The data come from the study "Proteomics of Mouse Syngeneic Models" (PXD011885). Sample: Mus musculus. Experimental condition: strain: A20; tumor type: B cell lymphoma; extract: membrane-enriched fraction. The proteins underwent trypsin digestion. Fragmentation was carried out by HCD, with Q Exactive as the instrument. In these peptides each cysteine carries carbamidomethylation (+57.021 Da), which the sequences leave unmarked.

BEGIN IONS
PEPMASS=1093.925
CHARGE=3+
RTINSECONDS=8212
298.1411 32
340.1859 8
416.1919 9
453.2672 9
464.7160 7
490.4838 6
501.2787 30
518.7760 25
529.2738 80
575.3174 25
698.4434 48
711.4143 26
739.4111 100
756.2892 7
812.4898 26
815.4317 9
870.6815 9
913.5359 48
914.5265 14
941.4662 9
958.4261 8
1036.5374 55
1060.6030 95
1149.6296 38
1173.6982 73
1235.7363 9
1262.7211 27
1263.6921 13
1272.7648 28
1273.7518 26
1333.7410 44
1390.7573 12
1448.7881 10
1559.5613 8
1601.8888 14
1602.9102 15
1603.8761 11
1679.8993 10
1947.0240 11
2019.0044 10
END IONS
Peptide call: RDGSIPLPAEILAGGCAGGSQVIFTNPLEIVK
Estimated confidence: 0.90
Modifications: only the fixed ones
Calculated monoisotopic mass: 3278.7333 Da
Intensity explained: 82%
Bonds covered: 15 of 31
Protein match: Electrogenic aspartate/glutamate antiporter SLC25A12, mitochondrial (Slc25a12, Q8BH59)
Order taken from the database: R1-S4, P6-L7, P8-E10, G15-A17, G18-Q21, P27-K32
Ions assigned:
- 698.4434: y6
- 812.4898: y7
- 913.5359: y8
- 1060.6030: y9
- 1173.6982: y10
- 1272.7648: y11
- 1601.8888: y15
- 1947.0240: y19
- 416.1919: b4
- 529.2738: b5
- 739.4111: b7
- 1036.5374: b10
- 518.7760: b10 2+
- 1149.6296: b11
- 575.3174: b11 2+
- 1262.7211: b12
- 1333.7410: b13
- 1390.7573: b14
- 501.2787: a5
- 711.4143: a7
- 298.1411: PAE internal
- 340.1859: PLE internal